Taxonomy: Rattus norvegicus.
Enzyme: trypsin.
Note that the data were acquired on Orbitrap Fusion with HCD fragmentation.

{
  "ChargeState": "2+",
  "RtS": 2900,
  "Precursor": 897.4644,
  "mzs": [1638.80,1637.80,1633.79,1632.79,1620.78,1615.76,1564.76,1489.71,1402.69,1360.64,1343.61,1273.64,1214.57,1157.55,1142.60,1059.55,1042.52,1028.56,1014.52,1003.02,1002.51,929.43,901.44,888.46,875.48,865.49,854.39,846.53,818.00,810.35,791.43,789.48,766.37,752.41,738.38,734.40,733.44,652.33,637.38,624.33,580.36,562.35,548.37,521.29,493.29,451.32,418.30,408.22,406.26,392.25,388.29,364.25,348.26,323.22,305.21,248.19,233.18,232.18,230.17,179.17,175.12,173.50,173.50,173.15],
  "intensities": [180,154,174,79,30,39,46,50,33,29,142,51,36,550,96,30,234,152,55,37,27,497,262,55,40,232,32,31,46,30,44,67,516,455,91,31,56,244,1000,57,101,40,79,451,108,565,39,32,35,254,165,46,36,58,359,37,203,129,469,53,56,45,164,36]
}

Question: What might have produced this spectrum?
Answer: [+304.2071]-SEMNYIDGEK[+304.2071]
How sure: 99%

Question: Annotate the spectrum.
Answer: whole tag at 305.21 | a1 at 364.25 | b1 at 392.25 | y1 at 451.32 | a2 at 493.29 | b2 at 521.29 | y2-H2O at 562.35 | y2 at 580.36 | a3 at 624.33 | y3 at 637.38 | b3 at 652.33 | y4-H2O at 734.40 | a4 at 738.38 | y4 at 752.41 | b4 at 766.37 | y5 at 865.49 | precursor-H2O²⁺ at 888.46 | a5 at 901.44 | b5 at 929.43 | a6 at 1014.52 | y6 at 1028.56 | b6 at 1042.52 | y7 at 1142.60 | b7 at 1157.55 | b8 at 1214.57 | y8 at 1273.64 | b9 at 1343.61 | y9 at 1402.69

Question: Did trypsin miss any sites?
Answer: No.

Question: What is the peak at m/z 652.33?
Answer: You are looking at b3 at m/z 652.33, which corresponds to the first 3 residues (SEM), charge 1+.

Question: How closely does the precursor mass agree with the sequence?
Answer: Error in ppm: -1.1 (calculated m/z 897.4654).

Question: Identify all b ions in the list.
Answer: b1, b2, b3, b4, b5, b6, b7, b8 and b9.